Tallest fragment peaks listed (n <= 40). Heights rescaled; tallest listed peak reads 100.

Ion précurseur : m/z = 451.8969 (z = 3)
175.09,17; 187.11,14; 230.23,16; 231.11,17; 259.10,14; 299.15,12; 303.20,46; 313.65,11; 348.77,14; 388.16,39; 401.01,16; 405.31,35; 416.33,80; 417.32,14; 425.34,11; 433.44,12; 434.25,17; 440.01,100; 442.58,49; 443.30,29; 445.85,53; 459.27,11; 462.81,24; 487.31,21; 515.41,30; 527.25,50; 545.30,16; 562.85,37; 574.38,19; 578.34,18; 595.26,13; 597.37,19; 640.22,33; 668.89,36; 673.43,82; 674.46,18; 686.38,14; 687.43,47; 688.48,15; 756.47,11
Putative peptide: QTAEDIVNQAHK
Reliability: very strong
PTMs: none; Error: +0.3 ppm; Matched intensity: 21%; Bond coverage: 5 of 11; Protein match: Ribonuclease Y (rny, A6QGI5); Residues: 37-48; Taxon: Staphylococcus aureus; Neutral mass: 1352.669 Da
What each peak is: b2 at 230.23, y5++ at 299.15, y6++ at 348.77, y7++ at 405.31, prec-H2O+++ at 445.85, y8++ at 462.81, b5 at 545.30, y10++ at 562.85, b11-H2O++ at 595.26, y5 at 597.37

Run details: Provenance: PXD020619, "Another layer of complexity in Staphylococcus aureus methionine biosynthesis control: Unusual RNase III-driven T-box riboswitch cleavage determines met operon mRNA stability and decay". Species of origin: Staphylococcus aureus subsp. aureus str. Newman. Conditions of this sample: strain: Newman; material: cells; medium: chemically defined medium without methionine; treatment: methionine addition after methionine deprivation; dose: 10 mM methionine; time: 240 min after methionine addition; method: Orbitrap Elite, label-free. Digest: trypsin. Fragmentation technique: CID. Fragments were measured at unit resolution, so match them within 0.5 m/z.